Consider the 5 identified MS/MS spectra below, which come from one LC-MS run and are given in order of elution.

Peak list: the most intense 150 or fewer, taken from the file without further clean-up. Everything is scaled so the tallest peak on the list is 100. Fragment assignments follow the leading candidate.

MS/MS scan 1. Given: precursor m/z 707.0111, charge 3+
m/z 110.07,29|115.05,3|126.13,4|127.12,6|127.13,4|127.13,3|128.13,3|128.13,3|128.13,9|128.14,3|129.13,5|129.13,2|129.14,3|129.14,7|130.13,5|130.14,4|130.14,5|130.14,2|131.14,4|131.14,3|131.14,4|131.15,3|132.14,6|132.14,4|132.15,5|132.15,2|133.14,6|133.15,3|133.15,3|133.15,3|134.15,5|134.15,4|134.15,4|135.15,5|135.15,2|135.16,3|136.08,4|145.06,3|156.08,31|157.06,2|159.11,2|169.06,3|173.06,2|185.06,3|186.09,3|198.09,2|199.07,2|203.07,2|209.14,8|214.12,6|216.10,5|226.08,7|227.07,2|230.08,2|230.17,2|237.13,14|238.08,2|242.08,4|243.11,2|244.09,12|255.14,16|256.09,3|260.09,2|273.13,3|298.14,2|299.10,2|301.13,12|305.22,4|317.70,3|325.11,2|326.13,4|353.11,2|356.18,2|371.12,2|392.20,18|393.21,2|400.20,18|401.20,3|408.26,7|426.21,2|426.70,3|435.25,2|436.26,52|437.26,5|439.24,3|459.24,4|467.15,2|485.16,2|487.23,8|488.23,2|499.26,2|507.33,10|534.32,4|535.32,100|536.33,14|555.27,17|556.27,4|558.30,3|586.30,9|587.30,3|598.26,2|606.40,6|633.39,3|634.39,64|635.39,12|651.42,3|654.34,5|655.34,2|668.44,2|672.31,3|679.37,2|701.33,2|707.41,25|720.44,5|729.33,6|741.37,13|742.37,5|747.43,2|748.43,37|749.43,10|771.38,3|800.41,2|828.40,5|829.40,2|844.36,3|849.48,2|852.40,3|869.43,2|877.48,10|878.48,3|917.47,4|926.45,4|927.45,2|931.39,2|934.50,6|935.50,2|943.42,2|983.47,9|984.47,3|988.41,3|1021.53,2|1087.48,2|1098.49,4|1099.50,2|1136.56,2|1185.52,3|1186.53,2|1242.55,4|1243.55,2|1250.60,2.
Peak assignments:
* 156.08 = y1 +H
* 255.14 = y2 +V
* 392.20 = y3 +H
* 555.27 = y4 +Y
* 654.34 = y5 +V
* 741.37 = y6 +S
* 869.43 = y7 +Q
* 926.45 = y8 +G
* 983.47 = y9 +G
* 1098.49 = y10 +D
* 1185.52 = y11 +S
* 1242.55 = y12 +G
* 436.26 = b1 +[+304.2071]-M
* 535.32 = b2 +V
* 634.39 = b3 +V
* 748.43 = b4 +N
* 877.48 = b5 +E
* 934.50 = b6 +G
* 1021.53 = b7 +S
* 1136.56 = b8 +D
* 1250.60 = b10 +GG
* 237.13 = y2-18
* 852.40 = y7-17
* 426.21 = y7-18^2
* 426.70 = y7-17^2
* 917.47 = b6-17
* 408.26 = a1
* 507.33 = a2
* 606.40 = a3
* 720.44 = a4
* 849.48 = a5
* 701.33 = prec-17^3
* 115.05 = internal GG
* 145.06 = internal GS
* 173.06 = internal DG
* 185.06 = internal SD-18
* 186.09 = internal GQ
* 198.09 = internal QS-18
* 203.07 = internal SD
* 214.12 = internal VN
* 216.10 = internal QS
* 226.08 = internal NE-18
* 230.08 = internal DGG
* 242.08 = internal GSD-18
* 243.11 = internal GGQ
* 244.09 = internal NE
* 260.09 = internal GSD
* 273.13 = internal YH-28
* 301.13 = internal YH
* 400.20 = internal VYH
* 487.23 = internal SVYH
* 499.26 = internal VYHV
* 110.07 = imm. H
* 136.08 = imm. Y
* 305.22 = intact tag
* 126.13 = reporter ion
* 127.12 = reporter ion
* 127.13 = reporter ion
* 127.13 = reporter ion
* 128.13 = reporter ion
* 128.13 = reporter ion
* 128.13 = reporter ion
* 128.14 = reporter ion
* 129.13 = reporter ion
* 129.13 = reporter ion
* 129.14 = reporter ion
* 129.14 = reporter ion
* 130.13 = reporter ion
* 130.14 = reporter ion
* 130.14 = reporter ion
* 130.14 = reporter ion
* 131.14 = reporter ion
* 131.14 = reporter ion
* 131.14 = reporter ion
* 131.15 = reporter ion
* 132.14 = reporter ion
* 132.14 = reporter ion
* 132.15 = reporter ion
* 132.15 = reporter ion
* 133.14 = reporter ion
* 133.15 = reporter ion
* 133.15 = reporter ion
* 133.15 = reporter ion
* 134.15 = reporter ion
* 134.15 = reporter ion
* 134.15 = reporter ion
* 135.15 = reporter ion
* 135.15 = reporter ion
* 135.16 = reporter ion
* 393.21 = y3+i
* 401.20 = internal VYH+i
* 437.26 = b1+i
* 488.23 = internal SVYH+i
* 536.33 = b2+i
* 556.27 = y4+i
* 635.39 = b3+i
* 655.34 = y5+i
* 742.37 = y6+i
* 749.43 = b4+i
* 878.48 = b5+i
* 927.45 = y8+i
* 935.50 = b6+i
* 984.47 = y9+i
* 1099.50 = y10+i
* 1186.53 = y11+i
* 1243.55 = y12+i
Putative peptide: [+304.2071]-MVVNEGSDGGQSVYHVH, probability 0.99
Modified residues: a TMTpro tag on the N-terminus
Calculated mass: 2118.0125 Da
Termini: one end was not made by the enzyme

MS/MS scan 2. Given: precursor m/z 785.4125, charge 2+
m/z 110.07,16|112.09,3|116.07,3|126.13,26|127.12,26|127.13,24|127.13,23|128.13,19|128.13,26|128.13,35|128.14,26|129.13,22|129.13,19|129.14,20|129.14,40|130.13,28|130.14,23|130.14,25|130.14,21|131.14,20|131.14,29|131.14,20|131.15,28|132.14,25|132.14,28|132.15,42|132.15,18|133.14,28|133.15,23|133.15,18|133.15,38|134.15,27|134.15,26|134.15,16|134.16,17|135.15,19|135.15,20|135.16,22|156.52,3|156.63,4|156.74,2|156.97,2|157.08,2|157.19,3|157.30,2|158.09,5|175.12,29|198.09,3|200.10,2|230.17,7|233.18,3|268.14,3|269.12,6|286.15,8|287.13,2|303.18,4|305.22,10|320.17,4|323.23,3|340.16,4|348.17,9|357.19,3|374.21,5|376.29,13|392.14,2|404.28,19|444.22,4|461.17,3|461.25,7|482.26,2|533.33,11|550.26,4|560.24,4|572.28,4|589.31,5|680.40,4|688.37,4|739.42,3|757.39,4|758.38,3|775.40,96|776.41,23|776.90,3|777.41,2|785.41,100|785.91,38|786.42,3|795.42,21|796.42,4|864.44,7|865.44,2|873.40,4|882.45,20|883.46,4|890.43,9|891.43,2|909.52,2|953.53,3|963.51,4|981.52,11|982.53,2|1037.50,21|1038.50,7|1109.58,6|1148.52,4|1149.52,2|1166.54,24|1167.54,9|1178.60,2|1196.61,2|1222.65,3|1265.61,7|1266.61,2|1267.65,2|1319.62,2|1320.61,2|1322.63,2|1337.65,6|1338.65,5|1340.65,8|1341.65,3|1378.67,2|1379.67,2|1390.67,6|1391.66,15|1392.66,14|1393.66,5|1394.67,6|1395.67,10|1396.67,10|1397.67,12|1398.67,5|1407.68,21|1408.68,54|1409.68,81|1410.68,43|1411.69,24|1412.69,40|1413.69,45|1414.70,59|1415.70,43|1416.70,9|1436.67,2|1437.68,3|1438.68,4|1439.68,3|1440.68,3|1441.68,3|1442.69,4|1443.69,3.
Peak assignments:
* 175.12 = y1 +R
* 303.18 = y2 +Q
* 374.21 = y3 +A
* 461.25 = y4 +S
* 589.31 = y5 +Q
* 688.37 = y6 +V
* 775.40 = y7 +S
* 890.43 = y8 +D
* 1037.50 = y9 +F
* 1166.54 = y10 +E
* 404.28 = b1 +[+304.2071]-V
* 533.33 = b2 +E
* 680.40 = b3 +F
* 795.42 = b4 +D
* 882.45 = b5 +S
* 981.52 = b6 +V
* 1109.58 = b7 +Q
* 1196.61 = b8 +S
* 1267.65 = b9 +A
* 158.09 = y1-17
* 286.15 = y2-17
* 357.19 = y3-17
* 444.22 = y4-17
* 572.28 = y5-17
* 757.39 = y7-18
* 758.38 = y7-17
* 873.40 = y8-17
* 1148.52 = y10-18
* 864.44 = b5-18
* 963.51 = b6-18
* 1178.60 = b8-18
* 1378.67 = b10-17
* 376.29 = a1
* 953.53 = a6
* 785.41 = prec^2
* 200.10 = internal AQ
* 269.12 = internal QSA-18
* 287.13 = internal QSA
* 392.14 = internal EFD
* 112.09 = imm. R-17
* 305.22 = intact tag
* 126.13 = reporter ion
* 127.12 = reporter ion
* 127.13 = reporter ion
* 127.13 = reporter ion
* 128.13 = reporter ion
* 128.13 = reporter ion
* 128.13 = reporter ion
* 128.14 = reporter ion
* 129.13 = reporter ion
* 129.13 = reporter ion
* 129.14 = reporter ion
* 129.14 = reporter ion
* 130.13 = reporter ion
* 130.14 = reporter ion
* 130.14 = reporter ion
* 130.14 = reporter ion
* 131.14 = reporter ion
* 131.14 = reporter ion
* 131.14 = reporter ion
* 131.15 = reporter ion
* 132.14 = reporter ion
* 132.14 = reporter ion
* 132.15 = reporter ion
* 132.15 = reporter ion
* 133.14 = reporter ion
* 133.15 = reporter ion
* 133.15 = reporter ion
* 133.15 = reporter ion
* 134.15 = reporter ion
* 134.15 = reporter ion
* 134.15 = reporter ion
* 134.16 = reporter ion
* 135.15 = reporter ion
* 135.15 = reporter ion
* 135.16 = reporter ion
* 776.41 = y7+i
* 777.41 = y7+2i
* 785.91 = prec^2+i
* 786.42 = prec^2+2i
* 796.42 = b4+i
* 865.44 = b5-18+i
* 883.46 = b5+i
* 891.43 = y8+i
* 982.53 = b6+i
* 1038.50 = y9+i
* 1149.52 = y10-18+i
* 1167.54 = y10+i
* 1379.67 = b10-17+i
Putative peptide: [+304.2071]-VEFDSVQSAQR, probability 0.99
Modified residues: a TMTpro tag on the N-terminus
Calculated mass: 1568.8119 Da
Termini: one end was not made by the enzyme

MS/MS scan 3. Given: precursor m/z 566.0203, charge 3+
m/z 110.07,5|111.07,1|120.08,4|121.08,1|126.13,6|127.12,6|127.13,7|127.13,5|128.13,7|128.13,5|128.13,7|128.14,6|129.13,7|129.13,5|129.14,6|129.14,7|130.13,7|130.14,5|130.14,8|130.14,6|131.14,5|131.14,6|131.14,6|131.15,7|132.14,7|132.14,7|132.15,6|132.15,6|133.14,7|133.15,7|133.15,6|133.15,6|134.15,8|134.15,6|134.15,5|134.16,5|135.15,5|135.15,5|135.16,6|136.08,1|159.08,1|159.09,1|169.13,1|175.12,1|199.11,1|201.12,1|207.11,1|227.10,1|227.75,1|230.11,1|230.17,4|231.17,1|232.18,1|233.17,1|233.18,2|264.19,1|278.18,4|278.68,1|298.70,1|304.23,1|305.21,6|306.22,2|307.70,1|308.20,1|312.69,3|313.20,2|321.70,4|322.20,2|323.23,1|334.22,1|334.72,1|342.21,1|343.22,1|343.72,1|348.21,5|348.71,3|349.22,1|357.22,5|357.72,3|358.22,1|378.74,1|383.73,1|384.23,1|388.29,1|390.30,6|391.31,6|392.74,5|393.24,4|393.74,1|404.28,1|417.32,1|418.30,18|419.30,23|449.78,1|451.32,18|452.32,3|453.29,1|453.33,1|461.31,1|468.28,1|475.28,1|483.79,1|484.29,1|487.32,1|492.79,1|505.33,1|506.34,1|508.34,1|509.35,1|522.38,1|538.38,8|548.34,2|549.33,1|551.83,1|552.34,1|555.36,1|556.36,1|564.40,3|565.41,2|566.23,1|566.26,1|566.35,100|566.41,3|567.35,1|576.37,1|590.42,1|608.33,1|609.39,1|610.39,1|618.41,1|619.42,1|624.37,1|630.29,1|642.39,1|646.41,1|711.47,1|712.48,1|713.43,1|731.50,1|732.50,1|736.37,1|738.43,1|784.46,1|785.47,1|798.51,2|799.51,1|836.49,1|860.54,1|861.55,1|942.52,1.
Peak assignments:
* 451.32 = y1 +K[+304.2071]
* 564.40 = y2 +L
* 711.47 = y3 +F
* 798.51 = y4 +S
* 418.30 = b1 +[+304.2071]-I
* 555.36 = b2 +H
* 278.18 = b2^2
* 642.39 = b3 +S
* 321.70 = b3^2
* 713.43 = b4 +A
* 357.22 = b4^2
* 784.46 = b5 +A
* 392.74 = b5^2
* 492.79 = b7^2 +LS
* 312.69 = b3-18^2
* 348.21 = b4-18^2
* 383.73 = b5-18^2
* 483.79 = b7-18^2
* 390.30 = a1
* 159.08 = internal SA
* 201.12 = internal LS
* 230.11 = internal SAA
* 110.07 = imm. H
* 120.08 = imm. F
* 305.21 = intact tag
* 126.13 = reporter ion
* 127.12 = reporter ion
* 127.13 = reporter ion
* 127.13 = reporter ion
* 128.13 = reporter ion
* 128.13 = reporter ion
* 128.13 = reporter ion
* 128.14 = reporter ion
* 129.13 = reporter ion
* 129.13 = reporter ion
* 129.14 = reporter ion
* 129.14 = reporter ion
* 130.13 = reporter ion
* 130.14 = reporter ion
* 130.14 = reporter ion
* 130.14 = reporter ion
* 131.14 = reporter ion
* 131.14 = reporter ion
* 131.14 = reporter ion
* 131.15 = reporter ion
* 132.14 = reporter ion
* 132.14 = reporter ion
* 132.15 = reporter ion
* 132.15 = reporter ion
* 133.14 = reporter ion
* 133.15 = reporter ion
* 133.15 = reporter ion
* 133.15 = reporter ion
* 134.15 = reporter ion
* 134.15 = reporter ion
* 134.15 = reporter ion
* 134.16 = reporter ion
* 135.15 = reporter ion
* 135.15 = reporter ion
* 135.16 = reporter ion
* 111.07 = imm. H+i
* 121.08 = imm. F+i
* 278.68 = b2^2+i
* 306.22 = intact tag+i
* 313.20 = b3-18^2+i
* 322.20 = b3^2+i
* 348.71 = b4-18^2+i
* 349.22 = b4-18^2+2i
* 357.72 = b4^2+i
* 358.22 = b4^2+2i
* 384.23 = b5-18^2+i
* 393.24 = b5^2+i
* 393.74 = b5^2+2i
* 452.32 = y1+i
* 453.33 = y1+2i
* 484.29 = b7-18^2+i
* 556.36 = b2+i
* 565.41 = y2+i
* 712.48 = y3+i
* 785.47 = b5+i
* 799.51 = y4+i
Putative peptide: [+304.2071]-IHSAALSFLK[+304.2071] selected as M+1, probability 0.99
Modified residues: a TMTpro tag on the N-terminus and a TMTpro tag on K10
Calculated mass: 1694.0376 Da

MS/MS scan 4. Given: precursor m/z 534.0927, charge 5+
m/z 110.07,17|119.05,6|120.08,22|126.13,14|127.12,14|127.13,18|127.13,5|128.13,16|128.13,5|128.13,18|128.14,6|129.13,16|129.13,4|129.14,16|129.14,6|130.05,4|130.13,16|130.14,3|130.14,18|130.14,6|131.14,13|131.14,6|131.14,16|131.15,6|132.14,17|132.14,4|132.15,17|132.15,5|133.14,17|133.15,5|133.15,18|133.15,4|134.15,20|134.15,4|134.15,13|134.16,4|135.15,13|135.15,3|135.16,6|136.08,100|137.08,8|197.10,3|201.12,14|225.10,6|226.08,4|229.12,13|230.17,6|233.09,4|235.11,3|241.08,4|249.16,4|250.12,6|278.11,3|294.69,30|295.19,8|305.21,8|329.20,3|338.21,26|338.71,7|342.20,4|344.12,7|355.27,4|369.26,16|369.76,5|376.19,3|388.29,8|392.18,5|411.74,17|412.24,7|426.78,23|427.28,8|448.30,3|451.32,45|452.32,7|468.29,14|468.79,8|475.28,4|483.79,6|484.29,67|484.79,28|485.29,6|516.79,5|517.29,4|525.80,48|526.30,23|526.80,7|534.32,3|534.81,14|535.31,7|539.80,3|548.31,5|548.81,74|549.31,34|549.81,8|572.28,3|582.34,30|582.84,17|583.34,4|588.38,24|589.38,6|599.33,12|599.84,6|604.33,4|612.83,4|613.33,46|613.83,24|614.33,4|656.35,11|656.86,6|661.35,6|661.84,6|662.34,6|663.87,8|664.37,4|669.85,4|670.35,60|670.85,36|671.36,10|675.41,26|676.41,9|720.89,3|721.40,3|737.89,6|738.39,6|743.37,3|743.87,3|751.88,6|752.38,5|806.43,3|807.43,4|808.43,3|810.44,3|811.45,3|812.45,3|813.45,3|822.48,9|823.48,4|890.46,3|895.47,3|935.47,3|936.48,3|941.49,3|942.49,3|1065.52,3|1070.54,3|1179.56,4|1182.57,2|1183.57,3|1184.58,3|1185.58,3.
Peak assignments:
* 451.32 = y1 +K[+304.2071]
* 588.38 = y2 +H
* 294.69 = y2^2
* 675.41 = y3 +S
* 338.21 = y3^2
* 822.48 = y4 +F
* 411.74 = y4^2
* 468.29 = y5^2 +L
* 525.80 = y6^2 +D
* 582.34 = y7^2 +L
* 663.87 = y8^2 +Y
* 720.89 = y9^2 +N
* 369.26 = b1^2 +[+304.2071]-K[+304.2071]
* 426.78 = b2^2 +D
* 484.29 = b3^2 +D
* 548.81 = b4^2 +E
* 613.33 = b5^2 +E
* 670.35 = b6^2 +N
* 751.88 = b7^2 +Y
* 329.20 = y3-18^2
* 516.79 = y6-18^2
* 475.28 = b3-18^2
* 539.80 = b4-18^2
* 604.33 = b5-18^2
* 661.35 = b6-18^2
* 661.84 = b6-17^2
* 743.37 = b7-17^2
* 197.10 = internal SH-28
* 201.12 = internal LD-28
* 225.10 = internal SH
* 229.12 = internal LD
* 235.11 = internal FS
* 250.12 = internal NY-28
* 278.11 = internal NY
* 342.20 = internal LDL
* 376.19 = internal DLF
* 392.18 = internal YLD
* 110.07 = imm. H
* 120.08 = imm. F
* 136.08 = imm. Y
* 305.21 = intact tag
* 126.13 = reporter ion
* 127.12 = reporter ion
* 127.13 = reporter ion
* 127.13 = reporter ion
* 128.13 = reporter ion
* 128.13 = reporter ion
* 128.13 = reporter ion
* 128.14 = reporter ion
* 129.13 = reporter ion
* 129.13 = reporter ion
* 129.14 = reporter ion
* 129.14 = reporter ion
* 130.13 = reporter ion
* 130.14 = reporter ion
* 130.14 = reporter ion
* 130.14 = reporter ion
* 131.14 = reporter ion
* 131.14 = reporter ion
* 131.14 = reporter ion
* 131.15 = reporter ion
* 132.14 = reporter ion
* 132.14 = reporter ion
* 132.15 = reporter ion
* 132.15 = reporter ion
* 133.14 = reporter ion
* 133.15 = reporter ion
* 133.15 = reporter ion
* 133.15 = reporter ion
* 134.15 = reporter ion
* 134.15 = reporter ion
* 134.15 = reporter ion
* 134.16 = reporter ion
* 135.15 = reporter ion
* 135.15 = reporter ion
* 135.16 = reporter ion
* 137.08 = imm. Y+i
* 295.19 = y2^2+i
* 338.71 = y3^2+i
* 369.76 = b1^2+i
* 412.24 = y4^2+i
* 427.28 = b2^2+i
* 452.32 = y1+i
* 468.79 = y5^2+i
* 484.79 = b3^2+i
* 485.29 = b3^2+2i
* 517.29 = y6-18^2+i
* 526.30 = y6^2+i
* 526.80 = y6^2+2i
* 549.31 = b4^2+i
* 549.81 = b4^2+2i
* 582.84 = y7^2+i
* 583.34 = y7^2+2i
* 589.38 = y2+i
* 613.83 = b5^2+i
* 614.33 = b5^2+2i
* 662.34 = b6-17^2+i
* 664.37 = y8^2+i
* 670.85 = b6^2+i
* 671.36 = b6^2+2i
* 676.41 = y3+i
* 721.40 = y9^2+i
* 752.38 = b7^2+i
* 823.48 = y4+i
Putative peptide: [+304.2071]-K[+304.2071]DDEENYLDLFSHK[+304.2071] selected as M+1, probability 0.99
Modified residues: a TMTpro tag on the N-terminus, a TMTpro tag on K1 and a TMTpro tag on K14
Calculated mass: 2664.4217 Da

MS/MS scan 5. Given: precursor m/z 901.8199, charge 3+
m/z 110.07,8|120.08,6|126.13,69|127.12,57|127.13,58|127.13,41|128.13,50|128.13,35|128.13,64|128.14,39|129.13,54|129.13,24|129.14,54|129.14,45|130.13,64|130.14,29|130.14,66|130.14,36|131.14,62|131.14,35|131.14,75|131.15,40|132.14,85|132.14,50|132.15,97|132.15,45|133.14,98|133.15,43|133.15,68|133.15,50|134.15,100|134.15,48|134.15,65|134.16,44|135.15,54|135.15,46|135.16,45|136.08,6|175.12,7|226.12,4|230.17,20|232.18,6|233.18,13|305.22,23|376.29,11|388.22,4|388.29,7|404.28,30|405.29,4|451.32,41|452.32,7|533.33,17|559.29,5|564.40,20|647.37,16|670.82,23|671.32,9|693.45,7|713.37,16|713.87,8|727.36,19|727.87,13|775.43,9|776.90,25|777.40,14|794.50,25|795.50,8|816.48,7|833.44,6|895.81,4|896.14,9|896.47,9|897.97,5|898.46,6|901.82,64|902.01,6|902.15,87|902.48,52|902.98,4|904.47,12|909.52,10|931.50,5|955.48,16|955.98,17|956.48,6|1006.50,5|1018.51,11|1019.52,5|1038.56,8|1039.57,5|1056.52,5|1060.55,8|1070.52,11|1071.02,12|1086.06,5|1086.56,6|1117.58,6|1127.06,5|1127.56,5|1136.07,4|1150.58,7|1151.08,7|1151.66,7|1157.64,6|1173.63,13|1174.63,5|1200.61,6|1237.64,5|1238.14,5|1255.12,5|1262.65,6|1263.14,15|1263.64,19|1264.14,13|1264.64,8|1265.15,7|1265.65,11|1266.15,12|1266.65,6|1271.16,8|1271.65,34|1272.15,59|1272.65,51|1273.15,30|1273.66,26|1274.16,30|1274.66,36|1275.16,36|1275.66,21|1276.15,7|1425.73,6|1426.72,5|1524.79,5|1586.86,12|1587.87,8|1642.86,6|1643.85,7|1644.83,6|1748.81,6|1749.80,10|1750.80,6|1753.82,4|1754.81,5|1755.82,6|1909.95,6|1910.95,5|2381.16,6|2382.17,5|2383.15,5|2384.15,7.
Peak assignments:
* 451.32 = y1 +K[+304.2071]
* 564.40 = y2 +L
* 693.45 = y3 +E
* 794.50 = y4 +T
* 909.52 = y5 +D
* 1060.55 = y6 +E[+21.9819]
* 1173.63 = y7 +I
* 1586.86 = y11
* 1086.06 = y16^2
* 1150.58 = y17^2 +E
* 404.28 = b1 +[+304.2071]-V
* 533.33 = b2 +E
* 647.37 = b3 +N
* 775.43 = b4 +Q
* 904.47 = b5 +E
* 1018.51 = b6 +N
* 1117.58 = b7 +V
* 1909.95 = b14
* 376.29 = a1
* 895.81 = prec-18^3
* 896.14 = prec-17^3
* 901.82 = prec^3
* 305.22 = intact tag
* 126.13 = reporter ion
* 127.12 = reporter ion
* 127.13 = reporter ion
* 127.13 = reporter ion
* 128.13 = reporter ion
* 128.13 = reporter ion
* 128.13 = reporter ion
* 128.14 = reporter ion
* 129.13 = reporter ion
* 129.13 = reporter ion
* 129.14 = reporter ion
* 129.14 = reporter ion
* 130.13 = reporter ion
* 130.14 = reporter ion
* 130.14 = reporter ion
* 130.14 = reporter ion
* 131.14 = reporter ion
* 131.14 = reporter ion
* 131.14 = reporter ion
* 131.15 = reporter ion
* 132.14 = reporter ion
* 132.14 = reporter ion
* 132.15 = reporter ion
* 132.15 = reporter ion
* 133.14 = reporter ion
* 133.15 = reporter ion
* 133.15 = reporter ion
* 133.15 = reporter ion
* 134.15 = reporter ion
* 134.15 = reporter ion
* 134.15 = reporter ion
* 134.16 = reporter ion
* 135.15 = reporter ion
* 135.15 = reporter ion
* 135.16 = reporter ion
* 405.29 = b1+i
* 452.32 = y1+i
* 795.50 = y4+i
* 896.47 = prec-17^3+i
* 902.15 = prec^3+i
* 902.48 = prec^3+2i
* 1019.52 = b6+i
* 1086.56 = y16^2+i
* 1151.08 = y17^2+i
* 1174.63 = y7+i
* 1587.87 = y11+i
* 1910.95 = b14+i
Putative peptide: [+304.2071]-VENQENVSNLVIEDTELK[+304.2071] plus a sodium ion in place of a proton (+21.982 Da), site not determined, probability 0.90

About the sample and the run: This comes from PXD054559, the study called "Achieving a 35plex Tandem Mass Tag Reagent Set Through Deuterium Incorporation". Derived from Homo sapiens. Conditions of this sample: material: cells. Digest: trypsin. The fragmentation method was HCD.